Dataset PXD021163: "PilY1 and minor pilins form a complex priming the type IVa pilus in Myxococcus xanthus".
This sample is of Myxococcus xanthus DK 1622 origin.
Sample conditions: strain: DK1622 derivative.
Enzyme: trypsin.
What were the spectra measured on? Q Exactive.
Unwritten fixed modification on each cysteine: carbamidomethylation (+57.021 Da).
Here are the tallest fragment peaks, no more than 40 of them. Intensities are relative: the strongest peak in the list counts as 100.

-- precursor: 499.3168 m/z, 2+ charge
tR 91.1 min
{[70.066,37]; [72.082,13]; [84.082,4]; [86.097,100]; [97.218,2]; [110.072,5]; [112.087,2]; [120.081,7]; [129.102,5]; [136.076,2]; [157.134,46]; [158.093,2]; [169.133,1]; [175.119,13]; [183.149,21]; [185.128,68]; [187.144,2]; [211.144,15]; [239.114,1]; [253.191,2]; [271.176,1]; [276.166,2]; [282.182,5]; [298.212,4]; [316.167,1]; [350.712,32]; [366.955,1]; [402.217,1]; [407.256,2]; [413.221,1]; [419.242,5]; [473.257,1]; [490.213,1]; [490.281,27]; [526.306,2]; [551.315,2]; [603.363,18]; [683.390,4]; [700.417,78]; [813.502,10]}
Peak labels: 175.119 is y1, 419.242 is y3, 490.281 is y4, 603.363 is y5, 700.417 is y6, 350.712 is y6++, 813.502 is y7, 407.256 is y7++, 185.128 is b2, 298.212 is b3, 158.093 is y1-NH3, 271.176 is y2-NH3, 402.217 is y3-NH3, 473.257 is y4-NH3, 683.390 is y6-NH3, 157.134 is a2, 183.149 is LP-CO internal, 211.144 is LP internal, 282.182 is PLA internal, 316.167 is LAM internal, 413.221 is PLAM internal, 526.306 is PLAML internal, 70.066 is Imm-P, 86.097 is Imm-L/I, 112.087 is Imm-R-NH3
Matches:
1. ALLPLAMLR, 0.99
Precursor error: +3.6 ppm
Matched intensity: 91%
Bond coverage: 6 of 8
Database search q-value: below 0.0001
Protein: Adventurous gliding motility protein (MXAN_2915, Q1D897)
Species: Myxococcus xanthus
Order not fixed by the main ion series: A1-L2, M7-L8